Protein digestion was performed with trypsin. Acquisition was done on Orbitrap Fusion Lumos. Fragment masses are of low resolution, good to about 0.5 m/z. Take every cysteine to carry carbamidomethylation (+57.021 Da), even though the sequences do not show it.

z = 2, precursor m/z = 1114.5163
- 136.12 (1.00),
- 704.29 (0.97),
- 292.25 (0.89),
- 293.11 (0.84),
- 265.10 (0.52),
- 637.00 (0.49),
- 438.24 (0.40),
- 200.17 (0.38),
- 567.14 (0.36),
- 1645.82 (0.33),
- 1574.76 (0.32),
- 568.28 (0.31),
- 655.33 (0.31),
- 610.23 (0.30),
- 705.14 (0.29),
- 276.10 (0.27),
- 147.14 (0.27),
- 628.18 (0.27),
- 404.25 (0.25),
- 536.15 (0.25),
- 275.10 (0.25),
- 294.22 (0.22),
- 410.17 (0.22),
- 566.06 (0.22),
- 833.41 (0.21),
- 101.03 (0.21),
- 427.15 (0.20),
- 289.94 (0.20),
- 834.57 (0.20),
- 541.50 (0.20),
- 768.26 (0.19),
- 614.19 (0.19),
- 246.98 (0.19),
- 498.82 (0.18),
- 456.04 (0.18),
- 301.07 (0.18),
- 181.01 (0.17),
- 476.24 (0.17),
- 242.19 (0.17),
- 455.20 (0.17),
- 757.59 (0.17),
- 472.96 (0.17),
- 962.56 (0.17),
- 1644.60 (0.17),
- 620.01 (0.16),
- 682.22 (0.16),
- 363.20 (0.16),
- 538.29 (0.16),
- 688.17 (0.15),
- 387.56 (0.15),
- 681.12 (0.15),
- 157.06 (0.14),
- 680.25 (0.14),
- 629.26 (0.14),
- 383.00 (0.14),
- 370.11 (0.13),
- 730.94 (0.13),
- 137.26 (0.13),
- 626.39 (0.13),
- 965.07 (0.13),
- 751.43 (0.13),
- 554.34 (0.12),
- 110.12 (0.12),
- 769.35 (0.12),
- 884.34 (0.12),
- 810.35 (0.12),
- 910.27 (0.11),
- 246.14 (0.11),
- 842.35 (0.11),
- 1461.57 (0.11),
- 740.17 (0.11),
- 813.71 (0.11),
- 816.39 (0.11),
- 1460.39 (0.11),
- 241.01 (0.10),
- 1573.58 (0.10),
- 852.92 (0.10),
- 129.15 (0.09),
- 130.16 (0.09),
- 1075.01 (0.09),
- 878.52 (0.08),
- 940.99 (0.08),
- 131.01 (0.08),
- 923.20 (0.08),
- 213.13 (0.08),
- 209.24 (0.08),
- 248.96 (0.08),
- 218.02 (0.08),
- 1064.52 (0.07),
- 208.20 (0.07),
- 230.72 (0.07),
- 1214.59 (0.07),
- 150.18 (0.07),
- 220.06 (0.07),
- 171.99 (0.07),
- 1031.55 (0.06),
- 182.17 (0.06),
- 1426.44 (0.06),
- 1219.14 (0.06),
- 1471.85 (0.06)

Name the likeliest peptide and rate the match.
{"EYYQALLQEQEEHYQTR": "99%"}

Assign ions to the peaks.
immonium H at 110.12, immonium Y at 136.12, y1-H2O at 157.06, a2 at 265.10, b2-H2O at 275.10, y2 at 276.10, y3 at 404.25, b3-H2O at 438.24, b3 at 456.04, y4 at 567.14, y9++ at 610.23, b5 at 655.33, y5 at 704.29, y5 13C at 705.14, y11++ at 730.94, b6-NH3 at 751.43, b6 at 768.26, b6 13C at 769.35, y6-NH3 at 816.39, y6 at 833.41, y7 at 962.56, y12 at 1573.58, y13 or b13-NH3 at 1644.60

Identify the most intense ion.
m/z 136.12 is immonium Y: the immonium ion of tyrosine.